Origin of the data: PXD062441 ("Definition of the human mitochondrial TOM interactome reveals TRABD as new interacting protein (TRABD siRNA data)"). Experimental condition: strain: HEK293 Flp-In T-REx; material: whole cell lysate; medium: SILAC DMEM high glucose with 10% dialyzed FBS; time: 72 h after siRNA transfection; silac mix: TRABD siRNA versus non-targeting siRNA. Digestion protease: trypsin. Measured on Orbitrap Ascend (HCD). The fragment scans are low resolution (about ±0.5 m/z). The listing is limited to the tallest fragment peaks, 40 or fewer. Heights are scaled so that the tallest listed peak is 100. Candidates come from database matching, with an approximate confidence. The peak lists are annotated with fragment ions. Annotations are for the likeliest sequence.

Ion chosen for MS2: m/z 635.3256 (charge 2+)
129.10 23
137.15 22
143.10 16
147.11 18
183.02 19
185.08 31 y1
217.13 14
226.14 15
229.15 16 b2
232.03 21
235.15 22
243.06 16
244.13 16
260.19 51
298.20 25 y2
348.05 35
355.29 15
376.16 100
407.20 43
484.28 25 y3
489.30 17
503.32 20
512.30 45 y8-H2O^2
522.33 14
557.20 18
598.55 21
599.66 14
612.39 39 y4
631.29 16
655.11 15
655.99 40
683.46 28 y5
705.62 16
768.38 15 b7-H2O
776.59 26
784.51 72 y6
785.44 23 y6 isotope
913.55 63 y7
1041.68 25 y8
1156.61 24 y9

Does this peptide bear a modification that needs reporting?
Yes. On the peptide: a heavy SILAC label on R10.

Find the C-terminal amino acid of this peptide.
The residue is arginine (R).

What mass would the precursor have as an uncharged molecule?
M = (m/z − 1.00728) × 2 = 1268.637 Da.

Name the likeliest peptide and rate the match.
LDQETAQWLR(+10.01), probability 99%

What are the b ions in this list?
b2.

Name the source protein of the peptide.
Phosphopentomutase (PGM2, Q96G03), residues 15 to 24.

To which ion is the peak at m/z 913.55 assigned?
Peak m/z 913.55 -> y7: the last 7 residues (ETAQWLR), charge 1+.